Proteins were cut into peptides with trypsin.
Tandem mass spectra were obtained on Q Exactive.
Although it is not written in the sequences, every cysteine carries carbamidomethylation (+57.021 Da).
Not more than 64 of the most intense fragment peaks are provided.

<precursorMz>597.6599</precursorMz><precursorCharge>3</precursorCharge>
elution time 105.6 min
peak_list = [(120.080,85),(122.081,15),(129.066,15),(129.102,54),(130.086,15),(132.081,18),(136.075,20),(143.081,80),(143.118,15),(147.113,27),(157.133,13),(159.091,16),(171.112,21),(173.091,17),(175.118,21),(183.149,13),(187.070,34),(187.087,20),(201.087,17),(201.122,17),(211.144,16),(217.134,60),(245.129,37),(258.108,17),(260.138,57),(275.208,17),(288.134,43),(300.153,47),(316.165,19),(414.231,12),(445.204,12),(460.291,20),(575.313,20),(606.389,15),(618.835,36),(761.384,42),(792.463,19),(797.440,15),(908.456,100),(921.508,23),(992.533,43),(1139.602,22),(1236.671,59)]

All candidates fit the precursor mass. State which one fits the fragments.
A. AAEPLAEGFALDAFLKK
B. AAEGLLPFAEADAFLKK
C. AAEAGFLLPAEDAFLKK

AAEGLLPFAEADAFLKK, choice B.

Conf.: 0.99
Peak identities: y1 at 147.11, y2 at 275.21, y5 at 606.39, y7 at 792.46, y8 at 921.51, y9 at 992.53, y10 at 1139.60, y11 at 1236.67, y11^2 at 618.84, b2 at 143.08, y1-18 at 129.10, y1-17 at 130.09, AEG internal at 258.11, EGL internal at 300.15, PFA internal at 316.17, AFLK internal at 460.29, imm F at 120.08